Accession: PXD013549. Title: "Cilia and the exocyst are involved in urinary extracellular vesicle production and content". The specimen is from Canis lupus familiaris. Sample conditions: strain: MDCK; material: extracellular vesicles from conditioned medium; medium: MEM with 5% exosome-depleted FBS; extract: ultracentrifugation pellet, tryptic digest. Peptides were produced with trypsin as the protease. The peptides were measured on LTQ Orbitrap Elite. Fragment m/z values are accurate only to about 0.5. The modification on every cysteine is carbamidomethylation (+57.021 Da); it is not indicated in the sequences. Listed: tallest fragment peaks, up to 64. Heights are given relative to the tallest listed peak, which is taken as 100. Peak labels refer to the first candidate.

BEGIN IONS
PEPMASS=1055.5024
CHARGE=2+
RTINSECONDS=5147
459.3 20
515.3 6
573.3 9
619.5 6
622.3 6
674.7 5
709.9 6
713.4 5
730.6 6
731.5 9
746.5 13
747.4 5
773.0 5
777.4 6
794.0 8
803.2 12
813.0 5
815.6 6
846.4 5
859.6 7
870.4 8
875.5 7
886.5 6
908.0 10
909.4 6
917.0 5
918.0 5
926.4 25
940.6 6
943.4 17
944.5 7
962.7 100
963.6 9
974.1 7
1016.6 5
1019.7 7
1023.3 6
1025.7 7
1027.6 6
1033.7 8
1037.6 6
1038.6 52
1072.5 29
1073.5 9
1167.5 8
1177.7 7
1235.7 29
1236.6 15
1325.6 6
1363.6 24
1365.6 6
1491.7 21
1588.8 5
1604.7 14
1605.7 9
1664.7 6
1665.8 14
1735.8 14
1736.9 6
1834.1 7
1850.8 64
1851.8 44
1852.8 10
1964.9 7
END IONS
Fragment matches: {"b5": 573.3, "y5": 619.5, "b12²⁺": 746.5, "b13²⁺": 803.2, "b7": 815.6, "y7": 875.5, "b8-NH3": 926.4, "b8": 943.4, "b8+i": 944.5, "y15²⁺": 962.7, "y8": 1038.6, "b9": 1072.5, "b9+i": 1073.5, "y9": 1167.5, "b10": 1235.7, "b10+i": 1236.6, "b11": 1363.6, "b12": 1491.7, "b13": 1604.7, "b13+i": 1605.7, "b14": 1735.8, "b14+i": 1736.9, "b15": 1850.8, "b15+i": 1851.8}
Likeliest peptide: ADTERQNQEYQQLMDIK [confident]
Mods: none
Elemental formula: C87H140N26O33S
Calculated monoisotopic mass: 2108.9797 Da
Precursor mass error: +5.0 ppm
Explained intensity: 66%
Bonds covered: 11 of 16